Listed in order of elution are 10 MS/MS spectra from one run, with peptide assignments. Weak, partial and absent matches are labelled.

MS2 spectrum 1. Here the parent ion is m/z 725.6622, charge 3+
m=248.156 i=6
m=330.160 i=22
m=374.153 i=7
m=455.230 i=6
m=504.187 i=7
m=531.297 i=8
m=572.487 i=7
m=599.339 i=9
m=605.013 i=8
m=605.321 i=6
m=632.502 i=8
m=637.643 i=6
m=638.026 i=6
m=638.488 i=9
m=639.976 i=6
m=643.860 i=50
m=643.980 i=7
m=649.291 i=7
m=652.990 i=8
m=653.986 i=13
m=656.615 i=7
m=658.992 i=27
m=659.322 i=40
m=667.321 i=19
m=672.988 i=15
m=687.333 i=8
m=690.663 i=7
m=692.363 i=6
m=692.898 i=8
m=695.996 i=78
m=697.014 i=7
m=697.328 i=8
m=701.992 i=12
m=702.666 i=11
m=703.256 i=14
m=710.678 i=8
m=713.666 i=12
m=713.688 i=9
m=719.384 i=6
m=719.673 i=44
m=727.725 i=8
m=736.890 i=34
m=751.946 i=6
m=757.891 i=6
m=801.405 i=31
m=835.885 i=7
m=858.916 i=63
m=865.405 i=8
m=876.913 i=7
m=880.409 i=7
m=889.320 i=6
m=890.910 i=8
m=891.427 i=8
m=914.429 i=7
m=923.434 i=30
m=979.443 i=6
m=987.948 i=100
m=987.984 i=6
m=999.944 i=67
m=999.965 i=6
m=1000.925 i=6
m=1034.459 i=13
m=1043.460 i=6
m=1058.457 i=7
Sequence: AEEEDEADPKRQKTENGASA [90%]
Mods: none; Elemental formula: C86H139N27O39; Error: -3.5 ppm; Intensity explained: 49%; Residues whose order the peaks leave open: A7-D8, P9-K13, T14-A18
Matched peaks:
- y(18)^2, 987.948
- b(18)^2, 999.944
- y(16)^2, 858.916
- y(12)^2, 643.860
- parent-18^3, 719.673
- y(14)^2, 736.890
- y(15)^2, 801.405
- y(17)^2, 923.434
- b(6), 703.256
- b(19)-18^2, 1034.459
- y(19)^3, 701.992
- y(17)-18^2, 914.429
- y(7), 649.291
- y(13)-18^2, 692.363
- y(18)-17^2, 979.443
- b(19)^2, 1043.460
- b(8), 889.320

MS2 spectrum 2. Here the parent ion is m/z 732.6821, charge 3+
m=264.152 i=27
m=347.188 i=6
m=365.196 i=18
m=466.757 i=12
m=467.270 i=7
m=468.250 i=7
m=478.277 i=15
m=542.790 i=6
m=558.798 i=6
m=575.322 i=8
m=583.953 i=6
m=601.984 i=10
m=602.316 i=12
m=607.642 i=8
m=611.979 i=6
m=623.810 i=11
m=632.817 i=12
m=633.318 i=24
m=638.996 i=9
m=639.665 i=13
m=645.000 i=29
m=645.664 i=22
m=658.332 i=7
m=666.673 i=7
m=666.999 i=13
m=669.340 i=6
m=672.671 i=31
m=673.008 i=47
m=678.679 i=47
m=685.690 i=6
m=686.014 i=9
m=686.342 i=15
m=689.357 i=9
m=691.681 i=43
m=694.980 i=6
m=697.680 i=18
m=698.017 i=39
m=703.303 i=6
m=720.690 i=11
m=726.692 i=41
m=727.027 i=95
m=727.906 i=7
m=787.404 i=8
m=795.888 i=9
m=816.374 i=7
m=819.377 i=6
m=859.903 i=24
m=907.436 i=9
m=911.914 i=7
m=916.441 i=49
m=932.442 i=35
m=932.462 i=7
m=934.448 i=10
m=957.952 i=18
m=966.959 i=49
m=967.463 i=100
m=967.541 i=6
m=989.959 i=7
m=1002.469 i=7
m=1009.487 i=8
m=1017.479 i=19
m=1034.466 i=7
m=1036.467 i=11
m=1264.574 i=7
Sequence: KSAC[+57.0215]KEDIPSEKSEEITTGS [90%]
Mods: carbamidomethylation on C4; Elemental formula: C89H150N24O38S; Error: -0.9 ppm; Intensity explained: 45%; Residues whose order the peaks leave open: S2-D7, P9-E15, G19-S20
Matched peaks:
- b(17)^2 13C, 967.463
- parent-17^3, 727.027
- b(17)^2, 966.959
- b(16)^2, 916.441
- parent-18^3, 726.692
- b(8), 932.442
- b(15)^2, 859.903
- b(18)^2, 1017.479
- b(17)-18^2, 957.952
- b(6)-18, 686.342
- y(12)^2, 632.817
- y(12)-18^2, 623.810
- y(9)-17, 934.448
- y(13)^2, 689.357
- b(16)-18^2, 907.436
- y(19)^2, 1034.466
- y(12), 1264.574
- b(7), 819.377

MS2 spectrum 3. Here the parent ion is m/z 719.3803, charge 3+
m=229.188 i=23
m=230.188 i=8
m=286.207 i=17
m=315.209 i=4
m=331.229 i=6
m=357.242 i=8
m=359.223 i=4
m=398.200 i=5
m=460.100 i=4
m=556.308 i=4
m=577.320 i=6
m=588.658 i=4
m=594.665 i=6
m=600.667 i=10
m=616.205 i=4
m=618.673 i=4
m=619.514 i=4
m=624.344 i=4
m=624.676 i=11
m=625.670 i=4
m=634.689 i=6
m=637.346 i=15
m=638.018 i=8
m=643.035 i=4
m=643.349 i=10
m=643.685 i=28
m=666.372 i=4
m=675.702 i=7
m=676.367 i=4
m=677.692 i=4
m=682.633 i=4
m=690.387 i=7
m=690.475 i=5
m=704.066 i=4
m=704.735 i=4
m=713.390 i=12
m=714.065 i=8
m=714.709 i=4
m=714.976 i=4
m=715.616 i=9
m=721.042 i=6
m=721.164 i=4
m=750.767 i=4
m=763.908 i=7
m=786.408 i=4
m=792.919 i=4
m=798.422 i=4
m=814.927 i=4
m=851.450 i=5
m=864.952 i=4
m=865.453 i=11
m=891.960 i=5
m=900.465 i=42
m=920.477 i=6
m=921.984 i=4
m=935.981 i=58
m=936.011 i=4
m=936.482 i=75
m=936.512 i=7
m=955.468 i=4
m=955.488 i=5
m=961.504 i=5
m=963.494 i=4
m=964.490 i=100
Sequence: STGLPKRNEAKTGADTTAAGPL [40%]
Matched peaks:
- b(20)^2, 964.490
- b(19)^2 13C, 936.482
- b(19)^2, 935.981
- b(18)^2, 900.465
- parent-18^3, 713.390
- b(15)^2, 763.908
- b(20)-18^2, 955.488
- b(18)-17^2, 891.960
- b(17)^2, 864.952

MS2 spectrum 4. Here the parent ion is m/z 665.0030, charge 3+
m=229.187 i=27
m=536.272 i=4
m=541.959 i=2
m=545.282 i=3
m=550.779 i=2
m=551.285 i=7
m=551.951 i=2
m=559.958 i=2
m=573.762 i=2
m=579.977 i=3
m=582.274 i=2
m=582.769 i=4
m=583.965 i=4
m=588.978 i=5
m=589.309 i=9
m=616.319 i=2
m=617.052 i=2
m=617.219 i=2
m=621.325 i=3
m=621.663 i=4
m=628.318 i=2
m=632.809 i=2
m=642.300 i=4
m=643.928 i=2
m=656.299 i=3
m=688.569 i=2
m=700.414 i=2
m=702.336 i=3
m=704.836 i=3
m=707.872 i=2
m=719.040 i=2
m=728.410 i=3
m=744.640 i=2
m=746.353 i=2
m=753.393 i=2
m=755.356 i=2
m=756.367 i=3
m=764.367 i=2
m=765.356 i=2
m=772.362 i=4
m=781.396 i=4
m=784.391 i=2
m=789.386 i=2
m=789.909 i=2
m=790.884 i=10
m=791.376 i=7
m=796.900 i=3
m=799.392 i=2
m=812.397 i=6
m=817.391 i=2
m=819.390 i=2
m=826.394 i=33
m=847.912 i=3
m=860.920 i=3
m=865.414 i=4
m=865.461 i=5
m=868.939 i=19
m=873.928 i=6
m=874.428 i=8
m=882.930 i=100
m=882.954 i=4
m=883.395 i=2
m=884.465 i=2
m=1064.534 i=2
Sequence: GEQEKEAQHKDQTAALPL [75%]
Matched peaks:
- b(16)^2, 882.930
- b(15)^2, 826.394
- b(14)^2, 790.884
- b(16)-17^2, 874.428
- b(14)^2 13C, 791.376
- b(16)-18^2, 873.928
- b(7), 772.362
- b(12)^2, 704.836
- b(13)^2, 755.356
- b(8)-17, 883.395
- b(13)-18^2, 746.353
- b(15)-18^2, 817.391

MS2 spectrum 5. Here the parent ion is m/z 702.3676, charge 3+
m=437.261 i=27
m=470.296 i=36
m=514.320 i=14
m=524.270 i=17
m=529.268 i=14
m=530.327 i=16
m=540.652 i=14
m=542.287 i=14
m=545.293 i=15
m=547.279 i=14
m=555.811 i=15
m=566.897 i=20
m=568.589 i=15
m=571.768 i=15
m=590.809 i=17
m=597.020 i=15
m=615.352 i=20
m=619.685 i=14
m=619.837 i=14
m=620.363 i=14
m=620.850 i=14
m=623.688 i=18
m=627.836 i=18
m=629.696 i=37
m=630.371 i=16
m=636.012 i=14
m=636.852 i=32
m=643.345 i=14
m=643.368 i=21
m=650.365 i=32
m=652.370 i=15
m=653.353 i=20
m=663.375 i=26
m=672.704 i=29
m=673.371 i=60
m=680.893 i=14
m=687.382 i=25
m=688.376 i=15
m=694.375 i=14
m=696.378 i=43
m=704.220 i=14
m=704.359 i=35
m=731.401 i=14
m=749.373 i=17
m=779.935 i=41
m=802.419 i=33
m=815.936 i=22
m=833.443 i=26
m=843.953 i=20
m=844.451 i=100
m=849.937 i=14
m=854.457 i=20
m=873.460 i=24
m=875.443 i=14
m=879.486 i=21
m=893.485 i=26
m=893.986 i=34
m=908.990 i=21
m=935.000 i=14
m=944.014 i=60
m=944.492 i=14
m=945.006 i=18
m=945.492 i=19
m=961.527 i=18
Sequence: SMAKEGVVAAAEKTKQGVTEA [99%]
Mods: none; Elemental formula: C88H153N25O32S; Error: -1.2 ppm; Intensity explained: 40%; Residues whose order the peaks leave open: M2-K4, G6-V8, A11-E12, T14-G17, E20-A21
Matched peaks:
- y(17)^2, 844.451
- y(20)^3, 673.371
- b(19)^2, 944.014
- parent-18^3, 696.378
- y(16)^2, 779.935
- b(18)^2 13C, 893.986
- b(8), 802.419
- b(13)^2, 636.852
- y(8), 833.443
- b(18)^2, 893.485
- b(9), 873.460
- b(17)^2, 843.953
- y(9), 961.527
- b(13)-18^2, 627.836
- b(10), 944.492
- y(13)-18^2, 643.345
- b(19)-18^2, 935.000

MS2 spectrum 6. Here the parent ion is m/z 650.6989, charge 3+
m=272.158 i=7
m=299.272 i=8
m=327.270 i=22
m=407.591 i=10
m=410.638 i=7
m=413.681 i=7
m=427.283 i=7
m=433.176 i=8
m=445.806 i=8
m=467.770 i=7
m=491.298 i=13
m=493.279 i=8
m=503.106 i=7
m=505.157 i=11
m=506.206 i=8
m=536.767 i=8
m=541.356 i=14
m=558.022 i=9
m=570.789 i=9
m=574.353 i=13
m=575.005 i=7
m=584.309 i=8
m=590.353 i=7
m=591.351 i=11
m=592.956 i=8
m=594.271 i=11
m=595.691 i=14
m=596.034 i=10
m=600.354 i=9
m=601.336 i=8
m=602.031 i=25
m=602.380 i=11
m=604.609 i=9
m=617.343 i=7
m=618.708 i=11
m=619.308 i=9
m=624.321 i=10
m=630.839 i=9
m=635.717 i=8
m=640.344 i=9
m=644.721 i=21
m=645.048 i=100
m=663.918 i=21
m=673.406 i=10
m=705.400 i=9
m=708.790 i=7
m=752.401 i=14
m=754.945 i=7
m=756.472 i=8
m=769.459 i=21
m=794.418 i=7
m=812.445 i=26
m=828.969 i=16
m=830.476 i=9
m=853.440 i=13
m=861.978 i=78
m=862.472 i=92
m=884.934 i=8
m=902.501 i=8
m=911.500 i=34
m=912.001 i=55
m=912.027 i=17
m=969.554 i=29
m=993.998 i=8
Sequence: KVVDVLDSIKTKGKSADF [99%]
Mods: none; Elemental formula: C87H148N22O28; Error: -4.3 ppm; Intensity explained: 59%; Residues whose order the peaks leave open: L6-D7, S8-I9, G13-K14, S15-F18
Matched peaks:
- parent-17^3, 645.048
- y(16)^2 13C, 862.472
- y(16)^2, 861.978
- y(17)^2 13C, 912.001
- y(17)^2, 911.500
- b(9), 969.554
- y(15)^2, 812.445
- parent-18^3, 644.721
- b(7), 769.459
- b(12)^2, 663.918
- y(7), 752.401
- b(5), 541.356
- y(8), 853.440
- y(9)^2, 491.298
- y(11)^2, 591.351
- y(6), 624.321
- y(13)^2, 705.400
- y(12)-17^2, 640.344
- b(14)^2, 756.472
- y(17)-18^2, 902.501
- y(14)^2, 754.945

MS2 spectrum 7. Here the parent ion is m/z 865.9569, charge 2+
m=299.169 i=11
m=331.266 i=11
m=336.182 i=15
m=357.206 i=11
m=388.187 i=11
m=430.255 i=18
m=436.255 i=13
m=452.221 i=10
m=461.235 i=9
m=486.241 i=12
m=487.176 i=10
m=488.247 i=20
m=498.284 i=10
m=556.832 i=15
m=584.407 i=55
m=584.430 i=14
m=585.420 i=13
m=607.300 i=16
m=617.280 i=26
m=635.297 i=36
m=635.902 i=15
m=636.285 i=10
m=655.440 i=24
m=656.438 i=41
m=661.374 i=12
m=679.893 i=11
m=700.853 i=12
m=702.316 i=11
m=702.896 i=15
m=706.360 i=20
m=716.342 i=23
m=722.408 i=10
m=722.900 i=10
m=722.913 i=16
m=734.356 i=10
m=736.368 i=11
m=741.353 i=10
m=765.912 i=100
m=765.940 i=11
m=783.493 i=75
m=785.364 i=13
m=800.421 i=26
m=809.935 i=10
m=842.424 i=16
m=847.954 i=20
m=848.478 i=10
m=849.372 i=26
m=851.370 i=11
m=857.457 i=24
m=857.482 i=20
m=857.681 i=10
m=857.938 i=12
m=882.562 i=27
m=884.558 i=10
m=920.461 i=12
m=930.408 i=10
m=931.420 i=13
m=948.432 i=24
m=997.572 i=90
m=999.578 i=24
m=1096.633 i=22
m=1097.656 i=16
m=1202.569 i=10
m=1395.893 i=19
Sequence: SLSSMEVDVQAPRAKL [99%]
Mods: none; Elemental formula: C73H127N21O25S; Error: -2.3 ppm; Intensity explained: 56%; Residues whose order the peaks leave open: S1-L2, S4-E6, P12-R13
Matched peaks:
- y(14)^2, 765.912
- y(9), 997.572
- y(7), 783.493
- y(5), 584.407
- b(6), 635.297
- y(8), 882.562
- b(6)-18, 617.280
- b(8), 849.372
- b(15)^2, 800.421
- y(6), 655.440
- b(9), 948.432
- parent-17^2, 857.457
- b(7)-18, 716.342
- y(10), 1096.633
- a(7), 706.360
- y(13)^2 13C, 722.913
- y(5) 13C, 585.420
- a(9), 920.461
- b(13)^2, 700.853
- b(14)^2, 736.368
- y(13)^2 13C, 722.900
- y(13)^2, 722.408
- b(9)-18, 930.408
- b(7), 734.356

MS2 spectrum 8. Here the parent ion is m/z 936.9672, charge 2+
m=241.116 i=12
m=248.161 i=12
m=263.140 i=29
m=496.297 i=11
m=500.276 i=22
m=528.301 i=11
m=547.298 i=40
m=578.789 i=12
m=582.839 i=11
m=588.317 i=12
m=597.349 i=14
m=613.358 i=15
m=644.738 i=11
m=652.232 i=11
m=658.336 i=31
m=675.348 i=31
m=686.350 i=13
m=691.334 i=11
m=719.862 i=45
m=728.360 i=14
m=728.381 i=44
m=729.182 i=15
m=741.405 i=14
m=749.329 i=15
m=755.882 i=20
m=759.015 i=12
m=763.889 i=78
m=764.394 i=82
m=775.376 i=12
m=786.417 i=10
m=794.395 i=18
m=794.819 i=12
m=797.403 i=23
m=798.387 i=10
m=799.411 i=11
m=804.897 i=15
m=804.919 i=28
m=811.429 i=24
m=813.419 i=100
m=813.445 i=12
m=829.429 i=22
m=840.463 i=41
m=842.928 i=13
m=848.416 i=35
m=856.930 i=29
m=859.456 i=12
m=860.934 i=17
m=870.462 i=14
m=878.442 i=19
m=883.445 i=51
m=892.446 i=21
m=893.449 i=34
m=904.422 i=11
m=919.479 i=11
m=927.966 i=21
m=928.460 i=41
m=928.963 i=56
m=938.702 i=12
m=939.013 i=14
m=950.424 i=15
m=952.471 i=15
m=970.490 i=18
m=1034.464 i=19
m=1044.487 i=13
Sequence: QDLKQQVEGTAQEAVSAA [99%]
Mods: none; Elemental formula: C77H129N23O31; Error: -1.4 ppm; Intensity explained: 49%; Residues whose order the peaks leave open: Q1-Q6, G9-A11, Q12-E13
Matched peaks:
- b(15)^2, 813.419
- b(14)^2 13C, 764.394
- b(14)^2, 763.889
- parent-17^2 13C, 928.963
- b(17)-18^2, 883.445
- b(13)-17^2, 719.862
- parent-17^2, 928.460
- b(7), 840.463
- b(16)-17^2, 848.416
- y(7), 675.348
- b(16)^2, 856.930
- y(9)-18, 829.429
- parent-18^2, 927.966
- b(17)^2, 892.446
- b(8)-17, 952.471
- b(15)-17^2, 804.897
- b(13)^2, 728.360
- b(6), 741.405
- y(10), 904.422

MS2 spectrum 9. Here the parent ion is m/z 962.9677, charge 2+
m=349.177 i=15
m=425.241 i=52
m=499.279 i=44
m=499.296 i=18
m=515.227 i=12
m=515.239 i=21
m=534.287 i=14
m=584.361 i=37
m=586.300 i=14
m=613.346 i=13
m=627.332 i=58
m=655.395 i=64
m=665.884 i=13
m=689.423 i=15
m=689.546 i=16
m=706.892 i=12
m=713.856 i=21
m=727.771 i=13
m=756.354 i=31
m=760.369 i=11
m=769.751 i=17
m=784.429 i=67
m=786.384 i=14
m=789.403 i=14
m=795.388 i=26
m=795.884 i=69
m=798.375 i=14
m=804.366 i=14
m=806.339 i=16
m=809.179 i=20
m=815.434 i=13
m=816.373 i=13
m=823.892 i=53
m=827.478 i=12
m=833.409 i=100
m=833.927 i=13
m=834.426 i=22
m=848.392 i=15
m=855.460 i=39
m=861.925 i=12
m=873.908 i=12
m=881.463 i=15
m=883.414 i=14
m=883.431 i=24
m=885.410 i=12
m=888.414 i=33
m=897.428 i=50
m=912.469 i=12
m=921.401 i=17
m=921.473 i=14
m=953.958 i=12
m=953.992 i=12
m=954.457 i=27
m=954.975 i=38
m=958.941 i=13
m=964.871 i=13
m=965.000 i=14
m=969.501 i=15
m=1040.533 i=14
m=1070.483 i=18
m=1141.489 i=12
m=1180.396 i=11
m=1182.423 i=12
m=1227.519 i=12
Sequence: AVVDKAAEAGGAEEQYGFL [99%]
Mods: none; Elemental formula: C85H129N21O30; Error: -0.3 ppm; Intensity explained: 42%; Residues whose order the peaks leave open: A1-A6
Matched peaks:
- b(8), 784.429
- b(7), 655.395
- y(5), 627.332
- b(17)^2, 823.892
- b(18)^2, 897.428
- b(9), 855.460
- b(6), 584.361
- b(18)-18^2, 888.414
- y(6), 756.354
- parent-17^2, 954.457
- b(16)^2, 795.388
- b(15)^2, 713.856
- y(10), 1070.483
- b(11), 969.501
- b(16)-18^2, 786.384
- b(12), 1040.533
- b(10), 912.469
- y(11), 1141.489
- parent-18^2, 953.958
- y(7), 885.410
- a(9), 827.478

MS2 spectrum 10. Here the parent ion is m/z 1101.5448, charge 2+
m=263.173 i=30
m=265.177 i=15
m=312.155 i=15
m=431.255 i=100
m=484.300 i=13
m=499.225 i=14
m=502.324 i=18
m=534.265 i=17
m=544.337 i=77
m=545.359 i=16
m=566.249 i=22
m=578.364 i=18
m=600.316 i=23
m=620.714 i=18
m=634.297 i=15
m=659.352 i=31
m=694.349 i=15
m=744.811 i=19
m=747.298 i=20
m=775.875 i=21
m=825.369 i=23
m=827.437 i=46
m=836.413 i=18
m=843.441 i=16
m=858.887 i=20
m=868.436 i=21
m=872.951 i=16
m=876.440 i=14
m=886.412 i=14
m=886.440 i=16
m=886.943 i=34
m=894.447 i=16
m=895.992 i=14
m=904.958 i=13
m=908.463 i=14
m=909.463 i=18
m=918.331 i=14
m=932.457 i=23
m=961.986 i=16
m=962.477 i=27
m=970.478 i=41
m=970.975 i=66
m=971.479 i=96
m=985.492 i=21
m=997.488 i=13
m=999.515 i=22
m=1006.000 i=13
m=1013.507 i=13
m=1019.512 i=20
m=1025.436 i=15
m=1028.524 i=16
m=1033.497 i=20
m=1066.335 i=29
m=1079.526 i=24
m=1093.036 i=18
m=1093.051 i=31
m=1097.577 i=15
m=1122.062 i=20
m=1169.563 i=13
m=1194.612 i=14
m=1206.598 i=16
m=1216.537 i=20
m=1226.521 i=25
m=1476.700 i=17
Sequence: LETAKSTSGGTPSSAPADLPAPF [70%]
Matched peaks:
- y(21)-18^2, 971.479
- b(21)^2 13C, 970.975
- y(8), 827.437
- b(21)^2, 970.478
- y(6), 659.352
- b(21)-17^2 13C, 962.477
- b(13)-18^2, 600.316
- b(10), 932.457
- y(10), 985.492
- b(11), 1033.497
- parent-17^2, 1093.036
- b(19)^2, 886.440
- b(21)-17^2, 961.986
- y(19)^2, 894.447
- y(12), 1169.563

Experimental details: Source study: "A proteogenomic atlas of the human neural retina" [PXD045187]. The sample was prepared from Homo sapiens. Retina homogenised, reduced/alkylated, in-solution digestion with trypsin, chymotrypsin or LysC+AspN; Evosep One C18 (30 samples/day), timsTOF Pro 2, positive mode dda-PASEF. Sample conditions: material: neural retina; clinical group: healthy (no visual impairment). The peptides come from proteins digested with chymotrypsin. MS/MS acquired on timsTOF Pro 2.